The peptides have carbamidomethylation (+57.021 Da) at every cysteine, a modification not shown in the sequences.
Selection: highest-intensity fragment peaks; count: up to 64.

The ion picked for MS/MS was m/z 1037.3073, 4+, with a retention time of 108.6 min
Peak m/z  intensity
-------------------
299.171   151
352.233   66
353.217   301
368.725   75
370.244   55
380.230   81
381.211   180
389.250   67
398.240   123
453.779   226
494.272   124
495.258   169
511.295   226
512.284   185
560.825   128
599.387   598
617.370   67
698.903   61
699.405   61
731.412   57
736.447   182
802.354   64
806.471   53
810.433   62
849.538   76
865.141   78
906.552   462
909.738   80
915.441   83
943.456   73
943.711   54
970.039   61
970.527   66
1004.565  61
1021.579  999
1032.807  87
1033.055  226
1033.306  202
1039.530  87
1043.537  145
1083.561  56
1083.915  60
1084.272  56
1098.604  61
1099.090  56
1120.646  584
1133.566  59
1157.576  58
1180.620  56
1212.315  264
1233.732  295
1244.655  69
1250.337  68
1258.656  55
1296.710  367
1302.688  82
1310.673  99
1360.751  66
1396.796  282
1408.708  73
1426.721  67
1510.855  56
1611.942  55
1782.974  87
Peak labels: 389.25 -> y3, 599.39 -> y5, 736.45 -> y6, 368.73 -> y6++, 849.54 -> y7, 906.55 -> y8, 453.78 -> y8++, 1021.58 -> y9, 511.30 -> y9++, 1120.65 -> y10, 560.83 -> y10++, 1233.73 -> y11, 617.37 -> y11++, 1396.80 -> y12, 698.90 -> y12++, 1782.97 -> y16, 970.04 -> y18++, 1098.60 -> y21++, 1296.71 -> y25++, 1360.75 -> y26++, 1212.32 -> y35+++, 1250.34 -> y36+++, 299.17 -> b3, 398.24 -> b4, 512.28 -> b5, 1426.72 -> b14, 380.23 -> b4-H2O, 381.21 -> b4-NH3, 494.27 -> b5-H2O, 495.26 -> b5-NH3, 1408.71 -> b14-H2O, 1039.53 -> b21-NH3++, 370.24 -> a4, 1032.81 -> prec-H2O++++, 1033.06 -> prec-NH3++++, 699.41 -> y12++ 13C, 1033.31 -> prec-NH3++++ 13C
First choice: QLGVNPSTTGTQELKPGLEGSLGVGDTLYLVN(deam)GLHPLTLR
Certainty: 0.90
Elemental formula: C183H301N49O60
Mass error: -0.2 ppm
Bonds covered: 17 of 39
From protein: Bifunctional polynucleotide phosphatase/kinase (PNKP, Q96T60)
Position in protein: 66-105
Order not fixed by the main ion series: Q1-G3, P6-L14, P16-E19, G20-L22, G23-V24, G25-L28, P36-L37, T38-R40

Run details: Sample origin: Homo sapiens. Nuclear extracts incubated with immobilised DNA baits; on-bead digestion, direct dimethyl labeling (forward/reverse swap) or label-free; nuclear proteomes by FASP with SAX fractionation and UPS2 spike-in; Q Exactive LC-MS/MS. Conditions of this sample: method: label-free. Proteins were proteolysed with trypsin. The data were collected using HCD fragmentation.